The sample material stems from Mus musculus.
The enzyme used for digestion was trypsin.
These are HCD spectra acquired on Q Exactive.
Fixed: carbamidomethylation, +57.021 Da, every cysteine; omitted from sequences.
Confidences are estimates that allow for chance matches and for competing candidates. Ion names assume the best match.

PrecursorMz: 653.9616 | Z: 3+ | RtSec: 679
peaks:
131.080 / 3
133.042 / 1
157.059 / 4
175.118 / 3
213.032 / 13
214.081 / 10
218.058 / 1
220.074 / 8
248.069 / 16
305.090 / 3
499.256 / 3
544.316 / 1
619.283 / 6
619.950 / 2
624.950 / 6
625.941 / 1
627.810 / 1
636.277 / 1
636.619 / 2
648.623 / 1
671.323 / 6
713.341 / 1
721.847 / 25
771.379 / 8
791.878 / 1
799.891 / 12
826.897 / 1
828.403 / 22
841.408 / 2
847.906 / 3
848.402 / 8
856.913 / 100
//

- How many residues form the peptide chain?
  Length: 17 residues.

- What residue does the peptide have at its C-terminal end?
  Arginine, R.

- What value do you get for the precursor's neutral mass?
  Neutral mass = 3 × (m/z − 1.00728) = 1958.863 Da.

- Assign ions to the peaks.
  175.118 -> y(1) | 544.316 -> y(4) | 841.408 -> y(6) | 499.256 -> y(7)++ | 627.810 -> y(9)++ | 671.323 -> y(10)++ | 721.847 -> y(11)++ | 771.379 -> y(12)++ | 799.891 -> y(13)++ | 828.403 -> y(14)++ | 856.913 -> y(15)++ | 624.950 -> y(16)+++ | 248.069 -> b(2) | 305.090 -> b(3) | 847.906 -> y(15)-H2O++ | 848.402 -> y(15)-NH3++ | 220.074 -> a(2) | 218.058 -> CG internal | 133.042 -> immonium C(cam)

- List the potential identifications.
  1) SCGGGVTSQERHCLQQR (90%)